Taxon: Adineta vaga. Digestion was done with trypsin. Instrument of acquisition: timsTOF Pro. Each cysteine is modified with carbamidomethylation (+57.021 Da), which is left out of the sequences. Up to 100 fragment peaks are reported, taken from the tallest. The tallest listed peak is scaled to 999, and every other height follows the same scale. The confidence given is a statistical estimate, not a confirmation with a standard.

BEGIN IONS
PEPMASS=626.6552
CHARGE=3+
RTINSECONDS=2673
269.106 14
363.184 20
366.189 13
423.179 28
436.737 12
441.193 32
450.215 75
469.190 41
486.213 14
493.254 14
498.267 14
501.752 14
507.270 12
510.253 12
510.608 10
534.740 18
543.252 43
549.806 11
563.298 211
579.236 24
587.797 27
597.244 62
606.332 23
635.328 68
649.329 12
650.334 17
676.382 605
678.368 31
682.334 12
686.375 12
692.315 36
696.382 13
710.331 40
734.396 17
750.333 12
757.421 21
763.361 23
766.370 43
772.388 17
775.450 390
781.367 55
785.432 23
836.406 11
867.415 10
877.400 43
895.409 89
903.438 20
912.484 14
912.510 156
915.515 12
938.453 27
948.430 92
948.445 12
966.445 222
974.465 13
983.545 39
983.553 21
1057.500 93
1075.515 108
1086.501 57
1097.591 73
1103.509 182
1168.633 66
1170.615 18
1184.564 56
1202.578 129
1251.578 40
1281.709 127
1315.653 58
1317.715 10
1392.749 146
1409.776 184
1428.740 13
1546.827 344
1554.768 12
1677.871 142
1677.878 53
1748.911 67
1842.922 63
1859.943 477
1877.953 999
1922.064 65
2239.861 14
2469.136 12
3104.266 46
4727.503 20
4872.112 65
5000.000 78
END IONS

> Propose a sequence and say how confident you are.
{"EAMHQLANAHVLISGMR": "99%"}

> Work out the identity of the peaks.
mz,ion
269.106,int. MH
363.184,y3+
441.193,a4+
450.215,y4+
469.190,b4+
510.253,int. MHQL
543.252,b10-H2O++
563.298,y5+
579.236,b5-H2O+
597.244,b5+
649.329,b12-H2O++
676.382,y6+
682.334,a6+
692.315,b6-H2O+
696.382,y13-H2O++
710.331,b6+
763.361,b7-H2O+
775.450,y7+
781.367,b7+
867.415,a8+
877.400,b8-H2O+
895.409,b8+
912.510,y8+
938.453,a9+
948.430,b9-H2O+
966.445,b9+
983.545,y9+
1075.515,a10+
1097.591,y10+
1103.509,b10+
1168.633,y11+
1184.564,b11-H2O+
1202.578,b11+
1281.709,y12+
1315.653,b12+
1392.749,y13-NH3+
1409.776,y13+
1428.740,b13+
1546.827,y14+
1554.768,b15-H2O+
1677.871,y15+
1748.911,y16+
1877.953,precursor+

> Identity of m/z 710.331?
The peak at m/z 710.331 is assigned to b6+, which represents the first 6 residues (EAMHQL), charge 1+.

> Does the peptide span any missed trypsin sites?
It has none.

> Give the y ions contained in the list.
y3, y4, y5, y6, y7, y8, y9, y10, y11, y12, y13, y14, y15 and y16.

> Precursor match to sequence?
The calculated m/z comes out at 626.6539, for an error of +2.0 ppm.